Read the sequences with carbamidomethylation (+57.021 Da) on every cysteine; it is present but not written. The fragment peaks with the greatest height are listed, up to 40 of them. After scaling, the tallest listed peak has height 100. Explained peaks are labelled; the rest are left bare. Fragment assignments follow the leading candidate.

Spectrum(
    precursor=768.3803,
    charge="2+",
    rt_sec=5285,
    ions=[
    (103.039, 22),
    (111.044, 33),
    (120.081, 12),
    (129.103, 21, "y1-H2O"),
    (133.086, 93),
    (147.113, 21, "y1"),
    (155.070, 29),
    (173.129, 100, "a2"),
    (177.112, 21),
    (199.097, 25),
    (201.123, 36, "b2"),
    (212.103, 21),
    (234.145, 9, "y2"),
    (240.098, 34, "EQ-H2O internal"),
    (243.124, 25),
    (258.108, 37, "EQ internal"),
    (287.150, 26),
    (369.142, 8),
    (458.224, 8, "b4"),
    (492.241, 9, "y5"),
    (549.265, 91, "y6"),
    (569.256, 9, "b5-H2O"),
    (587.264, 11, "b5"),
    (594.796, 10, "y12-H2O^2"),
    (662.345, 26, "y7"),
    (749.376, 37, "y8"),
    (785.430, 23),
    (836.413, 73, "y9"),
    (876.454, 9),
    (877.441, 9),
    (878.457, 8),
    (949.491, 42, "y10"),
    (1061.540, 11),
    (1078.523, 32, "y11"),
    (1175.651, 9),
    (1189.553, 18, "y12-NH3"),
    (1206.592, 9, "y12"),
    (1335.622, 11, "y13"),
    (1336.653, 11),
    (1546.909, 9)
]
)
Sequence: SIEQELSSIGSGNSK
P(correct): 99%
Molecular formula: C62H106N18O27
Matched intensity: 62%
Backbone bonds with an ion: 11 of 14
Protein: Ras-associated and pleckstrin homology domains-containing protein 1 (RAPH1, Q70E73)
Residues: 95-109

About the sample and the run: Sample species: Homo sapiens. The sample: method: Q Exactive, LC-MS/MS. MS2 fragmentation method: HCD.